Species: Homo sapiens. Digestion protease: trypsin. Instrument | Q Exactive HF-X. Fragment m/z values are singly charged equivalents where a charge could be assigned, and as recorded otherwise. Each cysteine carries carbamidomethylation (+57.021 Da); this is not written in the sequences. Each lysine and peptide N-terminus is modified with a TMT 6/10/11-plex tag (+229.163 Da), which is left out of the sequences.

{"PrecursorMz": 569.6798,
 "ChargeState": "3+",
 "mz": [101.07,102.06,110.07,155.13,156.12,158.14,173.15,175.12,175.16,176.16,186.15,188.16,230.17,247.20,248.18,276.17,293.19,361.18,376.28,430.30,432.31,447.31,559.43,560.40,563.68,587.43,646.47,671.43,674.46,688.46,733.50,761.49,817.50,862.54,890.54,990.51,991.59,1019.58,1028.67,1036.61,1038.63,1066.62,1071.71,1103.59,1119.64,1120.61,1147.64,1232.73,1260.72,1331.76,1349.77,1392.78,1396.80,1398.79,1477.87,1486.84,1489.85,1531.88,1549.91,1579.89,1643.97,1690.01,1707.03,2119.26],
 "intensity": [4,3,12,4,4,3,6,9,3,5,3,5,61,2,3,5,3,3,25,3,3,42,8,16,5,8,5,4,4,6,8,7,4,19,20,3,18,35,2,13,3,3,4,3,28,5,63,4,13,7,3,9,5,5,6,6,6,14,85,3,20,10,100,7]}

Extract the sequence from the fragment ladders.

With m/z 569.6798 and charge 3+, the precursor has a neutral mass of 1706.018 Da.

With water plus a proton (19.018) as the starting point, the y ladder from the C-terminus reads:
y1 376.28: +357.26 = K(+229.16)
y2 447.31: +71.03 = A
y3 560.40: +113.09 = L/I
y4 688.46: +128.06 = Q
y5 817.50: +129.04 = E
y 1120.61: +303.11 = a gap, not read here
What is left from the last y ion to MH+: 586.41 = K(+229.16) with the terminal +229.16

b series read N-terminus first; origin at a proton (1.007):
b1 587.43: +586.42 = K(+229.16) with the terminal +229.16
b2 674.46: +87.03 = S
b3 761.49: +87.03 = S
b4 890.54: +129.05 = E
b5 1019.58: +129.04 = E
b6 1147.64: +128.06 = Q
b7 1260.72: +113.08 = L/I
b8 1331.76: +71.04 = A
Remaining mass between the last b ion and MH+ - H2O: 357.25 = K(+229.16)

The sequence assigned to this spectrum is KSSEEQIAK, and its computed mass is 1706.018 Da. The masses do not tell L from I, so that choice is not read from the ladders.

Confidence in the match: 0.99
Labelled peaks: 376.28 [y1 +K] | 447.31 [y2 +A] | 560.40 [y3 +I] | 688.46 [y4 +Q] | 817.50 [y5 +E] | 1120.61 [y8 +SSE] | 587.43 [b1 +K] | 674.46 [b2 +S] | 761.49 [b3 +S] | 890.54 [b4 +E] | 1019.58 [b5 +E] | 1147.64 [b6 +Q] | 1260.72 [b7 +I] | 1331.76 [b8 +A] | 671.43 [y4-NH3] | 559.43 [a1] | 646.47 [a2] | 733.50 [a3] | 862.54 [a4] | 991.59 [a5] | 1119.64 [a6] | 1232.73 [a7] | 563.68 [parent-H2O^3] | 1707.03 [parent] | 101.07 [immonium Q] | 102.06 [immonium E] | 230.17 [intact tag]